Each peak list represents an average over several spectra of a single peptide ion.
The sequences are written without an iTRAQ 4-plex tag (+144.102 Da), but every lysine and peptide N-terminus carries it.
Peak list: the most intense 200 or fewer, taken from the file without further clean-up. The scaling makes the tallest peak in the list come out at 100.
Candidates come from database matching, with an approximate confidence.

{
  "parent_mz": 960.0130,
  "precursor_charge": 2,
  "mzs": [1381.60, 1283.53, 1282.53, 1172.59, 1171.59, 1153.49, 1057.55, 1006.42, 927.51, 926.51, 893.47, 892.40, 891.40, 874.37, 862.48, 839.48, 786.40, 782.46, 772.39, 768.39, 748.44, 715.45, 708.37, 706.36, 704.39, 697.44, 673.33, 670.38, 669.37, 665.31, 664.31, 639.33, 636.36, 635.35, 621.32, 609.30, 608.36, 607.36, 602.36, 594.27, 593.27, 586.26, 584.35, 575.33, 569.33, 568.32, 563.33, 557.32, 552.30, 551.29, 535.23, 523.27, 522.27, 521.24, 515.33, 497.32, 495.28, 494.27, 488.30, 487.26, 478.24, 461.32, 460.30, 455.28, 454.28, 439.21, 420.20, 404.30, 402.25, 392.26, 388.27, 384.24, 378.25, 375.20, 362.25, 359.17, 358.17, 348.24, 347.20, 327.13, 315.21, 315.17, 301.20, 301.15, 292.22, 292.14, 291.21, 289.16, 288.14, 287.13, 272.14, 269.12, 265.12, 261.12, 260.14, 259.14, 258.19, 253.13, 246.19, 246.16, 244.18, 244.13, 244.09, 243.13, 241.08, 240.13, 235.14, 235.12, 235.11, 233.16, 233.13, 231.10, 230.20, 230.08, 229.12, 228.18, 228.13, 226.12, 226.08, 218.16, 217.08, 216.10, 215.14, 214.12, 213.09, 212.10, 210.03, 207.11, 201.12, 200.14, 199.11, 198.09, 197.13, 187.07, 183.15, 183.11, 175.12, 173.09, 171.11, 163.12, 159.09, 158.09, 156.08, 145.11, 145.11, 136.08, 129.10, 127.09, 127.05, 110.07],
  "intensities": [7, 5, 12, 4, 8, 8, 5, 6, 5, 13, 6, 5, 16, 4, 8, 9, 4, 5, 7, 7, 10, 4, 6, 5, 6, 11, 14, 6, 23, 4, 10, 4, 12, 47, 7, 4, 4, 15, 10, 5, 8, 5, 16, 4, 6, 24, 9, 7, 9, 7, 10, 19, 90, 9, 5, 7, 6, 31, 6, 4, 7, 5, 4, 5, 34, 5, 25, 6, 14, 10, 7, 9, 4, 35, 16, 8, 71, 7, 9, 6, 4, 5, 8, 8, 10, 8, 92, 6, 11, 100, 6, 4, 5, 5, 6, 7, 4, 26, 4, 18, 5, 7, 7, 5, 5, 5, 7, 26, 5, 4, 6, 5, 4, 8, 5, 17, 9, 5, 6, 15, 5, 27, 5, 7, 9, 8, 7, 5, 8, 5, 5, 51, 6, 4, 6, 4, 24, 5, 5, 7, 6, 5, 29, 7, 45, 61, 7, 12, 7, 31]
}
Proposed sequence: TEFLINMSGLTNYK [99%]
Modifications: only the fixed ones
Theoretical neutral mass: 1918.0114 Da
Share of listed intensity explained: 38%
Bonds covered: 13 of 13
Order not fixed by the main ion series: none
Matched peaks: 291.21 -> y1; 454.28 -> y2; 568.32 -> y3; 669.37 -> y4; 782.46 -> y5; 839.48 -> y6; 926.51 -> y7; 1057.55 -> y8; 1171.59 -> y9; 246.16 -> b1; 375.20 -> b2; 522.27 -> b3; 635.35 -> b4; 748.44 -> b5; 862.48 -> b6; 551.29 -> y3-NH3; 218.16 -> a1; 347.20 -> a2; 494.27 -> a3; 607.36 -> a4; 359.17 -> internal INM; 136.08 -> imm Y; 145.11 -> whole tag; 292.22 -> y1 iso1; 455.28 -> y2 iso1; 495.28 -> a3 iso1; 523.27 -> b3 iso1; 569.33 -> y3 iso1; 608.36 -> a4 iso1; 636.36 -> b4 iso1; 670.38 -> y4 iso1; 927.51 -> y7 iso1; 1172.59 -> y9 iso1

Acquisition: Derived from Plasmodium falciparum. Precursor fragmentation: HCD.